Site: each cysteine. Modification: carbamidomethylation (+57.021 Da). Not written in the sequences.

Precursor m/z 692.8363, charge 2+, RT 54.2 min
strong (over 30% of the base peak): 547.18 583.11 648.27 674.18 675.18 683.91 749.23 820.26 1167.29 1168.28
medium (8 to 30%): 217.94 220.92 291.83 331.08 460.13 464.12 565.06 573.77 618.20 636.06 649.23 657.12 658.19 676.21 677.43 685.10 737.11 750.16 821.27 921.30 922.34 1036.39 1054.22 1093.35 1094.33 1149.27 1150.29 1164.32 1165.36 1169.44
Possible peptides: {"GYAGDTATTSEIKA": 0.99}
Mods: none
Elemental formula: C58H93N15O24
Theoretical neutral mass: 1383.6518 Da
Matched intensity: 74%
Source protein: Osmotically-inducible protein Y (osmY, P0AFH8)
Location: 131-144
Termini: one end was not made by the enzyme
Order not shown by the fragments: G1-Y2, K13-A14
Annotation: 683.91 (precursor-H2O²⁺); 1167.29 (b(12)); 749.23 (y(7)); 648.27 (y(6)); 1168.28 (b(12) iso1); 547.18 (y(5)); 583.11 (y(12)²⁺); 820.26 (y(8)); 921.30 (y(9)); 1093.35 (y(11)); 636.06 (b(7)); 217.94 (y(2)); 565.06 (b(6)); 1094.33 (y(11) iso1); 1164.32 (y(12)); 1036.39 (y(10)); 1149.27 (b(12)-H2O); 573.77 (y(12)-H2O²⁺); 291.83 (b(3)); 460.13 (y(4)); 464.12 (b(5)); 750.16 (y(7) iso1); 922.34 (y(9) iso1); 331.08 (y(3)); 1165.36 (y(12) iso1); 1054.22 (b(11)); 220.92 (b(2)); 649.23 (y(6) iso1); 737.11 (b(8)); 1150.29 (b(12)-H2O iso1)

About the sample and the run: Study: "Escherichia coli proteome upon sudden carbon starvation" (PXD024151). Species of origin: Escherichia coli. Experimental condition: material: cells. The proteins were cleaved with trypsin. The spectra come from LTQ Orbitrap Elite, and fragmentation was by CID. Fragment tolerance: 0.5 m/z.